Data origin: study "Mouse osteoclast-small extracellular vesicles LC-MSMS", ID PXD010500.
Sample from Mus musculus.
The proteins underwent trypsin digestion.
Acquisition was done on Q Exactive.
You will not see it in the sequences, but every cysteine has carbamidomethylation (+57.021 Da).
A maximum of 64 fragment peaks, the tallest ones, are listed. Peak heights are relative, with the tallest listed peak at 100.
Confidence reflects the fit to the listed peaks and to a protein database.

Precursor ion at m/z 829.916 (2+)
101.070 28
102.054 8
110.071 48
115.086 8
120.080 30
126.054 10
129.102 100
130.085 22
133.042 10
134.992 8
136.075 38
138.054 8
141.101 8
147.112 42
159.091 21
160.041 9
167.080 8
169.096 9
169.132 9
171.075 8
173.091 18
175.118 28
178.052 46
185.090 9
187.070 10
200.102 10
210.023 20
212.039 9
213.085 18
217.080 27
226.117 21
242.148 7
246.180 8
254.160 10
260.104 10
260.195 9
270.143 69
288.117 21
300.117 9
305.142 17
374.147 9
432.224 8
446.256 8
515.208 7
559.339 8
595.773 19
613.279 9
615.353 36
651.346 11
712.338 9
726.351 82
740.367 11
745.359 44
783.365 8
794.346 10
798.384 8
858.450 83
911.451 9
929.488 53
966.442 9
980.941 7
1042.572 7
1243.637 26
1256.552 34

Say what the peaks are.
147.112: y1
246.180: y2
446.256: y4
559.339: y5
858.450: y8
929.488: y9
1042.572: y10
1243.637: y12
217.080: b2
288.117: b3
129.102: y1-H2O
130.085: y1-NH3
783.365: b8-H2O
300.117: PSD internal
613.279: PSDLAE internal
101.070: imm(Q)
102.054: imm(E)

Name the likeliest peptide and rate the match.
TDAQSNLAPSDLAEVK, 99%

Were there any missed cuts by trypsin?
Missed cleavages: none.